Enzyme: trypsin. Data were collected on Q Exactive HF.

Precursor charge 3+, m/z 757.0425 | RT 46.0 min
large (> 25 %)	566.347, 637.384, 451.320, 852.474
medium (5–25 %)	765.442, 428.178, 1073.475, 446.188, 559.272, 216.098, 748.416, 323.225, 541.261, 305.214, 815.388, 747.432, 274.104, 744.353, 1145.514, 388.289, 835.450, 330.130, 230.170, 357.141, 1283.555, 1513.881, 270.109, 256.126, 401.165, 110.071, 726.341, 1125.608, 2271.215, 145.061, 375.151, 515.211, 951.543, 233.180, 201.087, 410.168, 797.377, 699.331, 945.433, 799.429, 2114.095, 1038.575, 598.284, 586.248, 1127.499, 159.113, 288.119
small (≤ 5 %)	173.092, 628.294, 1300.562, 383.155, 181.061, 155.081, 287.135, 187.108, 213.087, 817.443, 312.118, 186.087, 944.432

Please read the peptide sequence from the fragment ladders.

The precursor ion (m/z 757.0425, charge 3+) has a neutral mass of 2268.106 Da.

Reading from the C-terminal end, the y series starts at water plus a proton (19.018):
y1 451.320: +432.302 = K(+304.21)
y2 566.347: +115.027 = D
y3 637.384: +71.037 = A
y4 765.442: +128.058 = Q
y5 852.474: +87.032 = S
y6 951.543: +99.069 = V
y7 1038.575: +87.032 = S
y8 1125.608: +87.033 = S
Last y ion to MH+: 1143.50 = an unassigned stretch

b fragments, read from the N-terminus, starting with one proton (1.007):
b2 145.061: +144.054 = possibly G + S
b3 274.104: +129.043 = E
b4 375.151: +101.047 = T
b5 446.188: +71.037 = A
b6 559.272: +113.084 = L/I
b8 744.353: +185.081 = possibly A + N, or G + Q
b9 815.388: +71.035 = A
b10 944.432: +129.044 = E
b11 1073.475: +129.043 = E

From b 1073.475, y 1125.608 and the neutral mass: 71.04 = A

What the steps support is (144.054 Da)ETAL(185.081 Da)AEEASSVSQADK[TMTpro]; they leave the rest open. Mass does not tell L from I, so L stands for either.

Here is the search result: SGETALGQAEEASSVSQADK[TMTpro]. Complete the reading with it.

144.054 Da is SG, whose residues add up to 144.053.
185.081 Da is GQ, whose residues add up to 185.080.
The whole peptide comes to 2268.104 Da, against 2268.106 measured.

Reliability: 0.99
Peaks accounted for: y2 at 566.347 | y3 at 637.384 | y1 at 451.320 | y5 at 852.474 | y4 at 765.442 | b5-H2O at 428.178 | b11 at 1073.475 | b5 at 446.188 | b6 at 559.272 | SQ internal at 216.098 | y4-NH3 at 748.416 | b6-H2O at 541.261 | cleaved tag at 305.214 | b9 at 815.388 | y4-H2O at 747.432 | b3 at 274.104 | b8 at 744.353 | y5-NH3 at 835.450 | AEE internal at 330.130 | b4-H2O at 357.141 | GET-H2O internal at 270.109 | AEEA internal at 401.165 | b8-H2O at 726.341 | y8 at 1125.608 | b2 at 145.061 | b4 at 375.151 | y6 at 951.543 | AE internal at 201.087 | b9-H2O at 797.377 | y7 at 1038.575 | b7-H2O at 598.284 | SV-CO internal at 159.113 | GET internal at 288.119 | TA internal at 173.092 | b14-H2O at 1300.562 | TA-H2O internal at 155.081 | SQA internal at 287.135 | SV internal at 187.108 | AEE-H2O internal at 312.118 | GQ internal at 186.087 | b10 at 944.432